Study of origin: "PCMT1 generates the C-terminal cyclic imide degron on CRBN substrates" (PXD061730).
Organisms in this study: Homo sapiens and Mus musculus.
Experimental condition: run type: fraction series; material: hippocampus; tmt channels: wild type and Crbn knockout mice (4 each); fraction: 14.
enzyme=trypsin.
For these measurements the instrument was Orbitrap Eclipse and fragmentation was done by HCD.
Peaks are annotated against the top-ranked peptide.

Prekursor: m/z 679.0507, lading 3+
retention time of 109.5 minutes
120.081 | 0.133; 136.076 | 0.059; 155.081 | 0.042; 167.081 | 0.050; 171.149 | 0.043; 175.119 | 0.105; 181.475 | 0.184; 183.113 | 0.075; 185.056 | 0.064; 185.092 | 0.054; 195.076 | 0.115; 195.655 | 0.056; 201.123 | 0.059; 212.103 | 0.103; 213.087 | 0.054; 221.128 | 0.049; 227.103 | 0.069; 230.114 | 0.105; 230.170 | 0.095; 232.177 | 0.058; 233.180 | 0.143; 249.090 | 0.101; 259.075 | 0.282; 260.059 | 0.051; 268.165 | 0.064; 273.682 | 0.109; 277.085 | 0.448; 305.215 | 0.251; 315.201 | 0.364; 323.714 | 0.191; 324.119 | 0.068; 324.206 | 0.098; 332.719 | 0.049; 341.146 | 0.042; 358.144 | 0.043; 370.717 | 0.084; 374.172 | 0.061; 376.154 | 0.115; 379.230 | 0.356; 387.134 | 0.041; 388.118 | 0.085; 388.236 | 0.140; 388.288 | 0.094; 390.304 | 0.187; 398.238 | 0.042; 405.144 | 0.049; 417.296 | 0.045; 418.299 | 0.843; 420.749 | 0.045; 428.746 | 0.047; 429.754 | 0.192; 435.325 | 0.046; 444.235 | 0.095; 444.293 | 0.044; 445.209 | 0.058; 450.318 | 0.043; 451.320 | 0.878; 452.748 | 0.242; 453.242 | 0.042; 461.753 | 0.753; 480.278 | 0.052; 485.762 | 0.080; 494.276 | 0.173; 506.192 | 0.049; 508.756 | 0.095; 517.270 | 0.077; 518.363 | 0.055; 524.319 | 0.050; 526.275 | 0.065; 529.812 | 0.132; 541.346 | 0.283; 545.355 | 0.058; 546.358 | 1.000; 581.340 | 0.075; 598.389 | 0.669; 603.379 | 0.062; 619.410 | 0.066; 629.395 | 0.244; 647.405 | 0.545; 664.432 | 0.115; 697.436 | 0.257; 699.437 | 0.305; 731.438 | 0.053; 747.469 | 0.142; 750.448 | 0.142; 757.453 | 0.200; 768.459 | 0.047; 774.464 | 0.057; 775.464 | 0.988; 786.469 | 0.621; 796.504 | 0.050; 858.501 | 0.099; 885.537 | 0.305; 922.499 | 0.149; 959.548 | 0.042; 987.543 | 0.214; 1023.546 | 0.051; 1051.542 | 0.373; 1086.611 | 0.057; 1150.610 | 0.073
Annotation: 120.08 = imm. F; 212.10 = QT-H2O internal; 230.11 = QT internal; 249.09 = M(+15.99)E-CO internal; 259.08 = M(+15.99)E-H2O internal; 277.09 = M(+15.99)E internal; 305.22 = intact tag; 358.14 = M(+15.99)EV-H2O internal; 376.15 = M(+15.99)EV internal; 387.13 = QM(+15.99)E-H2O internal; 390.30 = a1+; 405.14 = QM(+15.99)E internal; 418.30 = b1+; 451.32 = y1+; 506.19 = TQM(+15.99)E internal; 518.36 = a2+; 546.36 = b2+; 598.39 = y2+; 619.41 = a3+; 629.40 = b3-H2O+; 647.41 = b3+; 699.44 = y3+; 747.47 = a4+; 757.45 = b4-H2O+; 768.46 = y4-H2O+; 775.46 = b4+; 786.47 = y4+; 858.50 = b5-CH4SO+; 885.54 = y5+; 922.50 = b5+; 987.54 = b6-CH4SO+; 1023.55 = a6+; 1051.54 = b6+; 1086.61 = b7-CH4SO+; 1150.61 = b7+
ID: (+304.21)-IQTQM(+15.99)EVVSTFK(+304.21) (confidence 99%)
PTMs: a TMTpro tag on the N-terminus, oxidation on M5 and a TMTpro tag on K12 | Elemental formula: C78[13C]14H153N17[15N]4O27S | Precursor error: -0.7 ppm | Explained intensity: 59% | Observed mass: 2034.130 Da